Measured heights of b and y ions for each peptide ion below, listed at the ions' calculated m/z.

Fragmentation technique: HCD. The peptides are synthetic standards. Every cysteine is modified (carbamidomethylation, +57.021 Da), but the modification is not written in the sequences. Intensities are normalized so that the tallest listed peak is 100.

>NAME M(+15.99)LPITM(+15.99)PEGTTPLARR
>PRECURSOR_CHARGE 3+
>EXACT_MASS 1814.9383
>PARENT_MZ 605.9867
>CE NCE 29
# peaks
175.119 : 2 (y1)
261.127 : 9 (b2)
306.701 : 1 (y5++)
358.180 : 1 (b3)
436.259 : 1 (y8++)
471.264 : 1 (b4)
549.307 : 7 (y10++)
612.394 : 1 (y5)
622.824 : 3 (y11++)
673.348 : 15 (y12++)
729.890 : 4 (y13++)
778.417 : 100 (y14++)
821.421 : 1 (b15++)
834.959 : 2 (y15++)
871.511 : 1 (y8)
1097.606 : 1 (y10)

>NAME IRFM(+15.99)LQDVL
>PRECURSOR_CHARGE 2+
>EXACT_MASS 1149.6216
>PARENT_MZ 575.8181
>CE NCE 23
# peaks
132.102 : 23 (y1)
231.170 : 14 (y2)
270.192 : 6 (b2)
346.197 : 3 (y3)
403.223 : 11 (b6++)
460.737 : 92 (b7++)
510.271 : 53 (b8++)
564.296 : 6 (b4)
677.380 : 9 (b5)
805.439 : 26 (b6)
920.466 : 100 (b7)
1019.534 : 39 (b8)

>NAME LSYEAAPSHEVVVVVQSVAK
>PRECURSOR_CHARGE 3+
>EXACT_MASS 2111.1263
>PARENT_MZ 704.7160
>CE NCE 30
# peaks
147.113 : 13 (y1)
201.123 : 51 (b2)
218.150 : 19 (y2)
316.192 : 1 (y6++)
317.218 : 7 (y3)
364.187 : 4 (b3)
365.727 : 3 (y7++)
404.250 : 19 (y4)
415.261 : 1 (y8++)
478.727 : 5 (b9++)
493.229 : 14 (b4)
532.309 : 20 (y5)
543.249 : 10 (b10++)
564.266 : 5 (b5)
592.783 : 5 (b11++)
631.377 : 38 (y6)
635.304 : 7 (b6)
642.317 : 7 (b12++)
647.380 : 17 (y12++)
690.896 : 5 (y13++)
691.851 : 3 (b13++)
730.446 : 44 (y7)
739.422 : 100 (y14++)
774.941 : 58 (y15++)
810.459 : 78 (y16++)
829.514 : 37 (y8)
874.981 : 53 (y17++)
928.583 : 28 (y9)
947.999 : 1 (b18++)
956.512 : 52 (y18++)
1000.028 : 41 (y19++)
1027.651 : 17 (y10)
1085.490 : 3 (b10)
1156.694 : 11 (y11)
1184.558 : 7 (b11)
1283.627 : 8 (b12)
1293.753 : 3 (y12)
1380.785 : 3 (y13)
1382.695 : 4 (b13)
1477.837 : 8 (y14)

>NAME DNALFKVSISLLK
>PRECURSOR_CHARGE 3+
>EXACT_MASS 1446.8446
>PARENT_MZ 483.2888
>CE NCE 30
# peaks
147.113 : 43 (y1)
230.077 : 79 (b2)
260.197 : 29 (y2)
301.114 : 32 (b3)
414.198 : 8 (b4)
444.300 : 30 (y8++)
460.313 : 63 (y4)
517.834 : 73 (y9++)
573.397 : 32 (y5)
574.376 : 28 (y10++)
609.895 : 63 (y11++)
660.429 : 100 (y6)
759.497 : 92 (y7)
887.592 : 24 (y8)
1034.661 : 8 (y9)

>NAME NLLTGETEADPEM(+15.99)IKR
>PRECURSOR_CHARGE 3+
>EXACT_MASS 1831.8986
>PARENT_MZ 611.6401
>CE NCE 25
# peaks
175.119 : 3 (y1)
228.134 : 30 (b2)
303.214 : 1 (y2)
341.218 : 22 (b3)
395.218 : 15 (y6++)
442.266 : 4 (b4)
452.731 : 1 (y7++)
488.250 : 1 (y8++)
552.771 : 1 (y9++)
563.333 : 1 (y4)
603.295 : 9 (y10++)
667.816 : 6 (y11++)
692.376 : 1 (y5)
696.327 : 31 (y12++)
746.851 : 82 (y13++)
789.429 : 30 (y6)
803.393 : 100 (y14++)
904.456 : 7 (y7)
975.493 : 6 (y8)
1104.535 : 4 (y9)
1205.583 : 4 (y10)

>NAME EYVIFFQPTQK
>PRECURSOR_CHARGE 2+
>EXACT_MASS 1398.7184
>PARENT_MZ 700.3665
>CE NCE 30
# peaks
147.113 : 26 (y1)
293.113 : 82 (b2)
392.182 : 53 (b3)
473.272 : 88 (y4)
505.266 : 12 (b4)
601.330 : 50 (y5)
748.399 : 56 (y6)
895.467 : 100 (y7)
1008.551 : 68 (y8)

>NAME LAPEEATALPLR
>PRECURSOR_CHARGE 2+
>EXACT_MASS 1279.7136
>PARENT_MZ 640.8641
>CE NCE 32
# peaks
175.119 : 10 (y1)
185.128 : 7 (b2)
282.181 : 1 (b3)
288.203 : 1 (y2)
385.256 : 38 (y3)
498.340 : 22 (y4)
548.803 : 100 (y10++)
569.377 : 34 (y5)
584.322 : 7 (y11++)
670.425 : 54 (y6)
712.351 : 5 (b7)
741.462 : 56 (y7)
870.504 : 79 (y8)
999.547 : 36 (y9)
1096.600 : 24 (y10)
1167.637 : 1 (y11)

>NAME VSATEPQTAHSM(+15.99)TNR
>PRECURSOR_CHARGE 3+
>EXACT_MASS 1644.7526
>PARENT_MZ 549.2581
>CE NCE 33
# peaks
175.119 : 7 (y1)
187.108 : 18 (b2)
531.243 : 12 (y9++)
537.245 : 8 (y4)
579.770 : 100 (y10++)
624.277 : 6 (y5)
644.291 : 7 (y11++)
694.815 : 25 (y12++)
730.333 : 26 (y13++)
761.336 : 11 (y6)
773.849 : 37 (y14++)
832.373 : 7 (y7)
933.421 : 7 (y8)
1158.532 : 8 (y10)

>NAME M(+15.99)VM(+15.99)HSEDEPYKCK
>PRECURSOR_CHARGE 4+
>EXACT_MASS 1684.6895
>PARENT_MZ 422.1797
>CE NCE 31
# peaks
147.113 : 20 (y1)
307.143 : 46 (y2)
348.181 : 100 (y5++)
385.838 : 9 (y9+++)
412.702 : 17 (y6++)
431.524 : 8 (y10+++)
431.657 : 4 (b7++)
435.238 : 40 (y3)
470.216 : 26 (y7++)
480.536 : 27 (y11+++)
513.559 : 4 (y12+++)
534.737 : 7 (y8++)
578.253 : 38 (y9++)
598.302 : 27 (y4)
646.782 : 10 (y10++)
695.354 : 43 (y5)
824.397 : 5 (y6)

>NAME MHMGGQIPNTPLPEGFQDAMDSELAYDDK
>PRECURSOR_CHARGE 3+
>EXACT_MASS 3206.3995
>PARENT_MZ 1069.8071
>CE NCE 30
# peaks
147.113 : 8 (y1)
262.140 : 22 (y2)
269.107 : 16 (b2)
377.167 : 20 (y3)
378.170 : 2 (b7++)
400.147 : 9 (b3)
457.169 : 2 (b4)
534.242 : 2 (b10++)
540.230 : 32 (y4)
611.267 : 25 (y5)
642.249 : 41 (b6)
724.351 : 15 (y6)
755.333 : 100 (b7)
853.394 : 7 (y7)
854.403 : 3 (b16++)
940.426 : 20 (y8)
965.904 : 31 (y17++)
1011.464 : 2 (b19++)
1055.453 : 20 (y9)
1067.476 : 17 (b10)
1186.493 : 16 (y10)
1257.530 : 10 (y11)
1277.613 : 24 (b12)
1372.557 : 14 (y12)

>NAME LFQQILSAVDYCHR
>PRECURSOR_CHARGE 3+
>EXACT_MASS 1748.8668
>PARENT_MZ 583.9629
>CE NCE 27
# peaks
175.119 : 27 (y1)
261.160 : 100 (b2)
425.187 : 44 (y6++)
504.222 : 27 (y8++)
560.764 : 72 (y9++)
617.306 : 47 (y10++)
635.272 : 26 (y4)
681.335 : 66 (y11++)
745.364 : 72 (y12++)
750.299 : 36 (y5)
818.899 : 62 (y13++)
849.367 : 30 (y6)
920.404 : 46 (y7)
1007.436 : 38 (y8)

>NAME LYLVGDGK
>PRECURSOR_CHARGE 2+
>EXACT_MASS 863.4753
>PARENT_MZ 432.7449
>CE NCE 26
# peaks
147.113 : 6 (y1)
204.134 : 14 (y2)
277.155 : 45 (b2)
294.671 : 3 (y6++)
319.161 : 3 (y3)
376.183 : 24 (y4)
390.239 : 9 (b3)
475.251 : 37 (y5)
489.307 : 1 (b4)
588.335 : 100 (y6)
751.398 : 25 (y7)

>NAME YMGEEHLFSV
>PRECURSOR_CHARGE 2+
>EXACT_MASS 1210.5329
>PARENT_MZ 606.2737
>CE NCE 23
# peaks
118.086 : 6 (y1)
205.118 : 33 (y2)
295.111 : 29 (b2)
352.133 : 3 (b3)
352.187 : 4 (y3)
374.142 : 1 (b6++)
430.684 : 2 (b7++)
459.222 : 1 (y8++)
465.271 : 1 (y4)
481.175 : 2 (b4)
504.218 : 4 (b8++)
524.742 : 7 (y9++)
547.734 : 10 (b9++)
602.330 : 4 (y5)
610.218 : 1 (b5)
731.372 : 5 (y6)
747.277 : 4 (b6)
860.361 : 11 (b7)
917.436 : 100 (y8)
1007.429 : 27 (b8)
1048.477 : 16 (y9)
1094.461 : 8 (b9)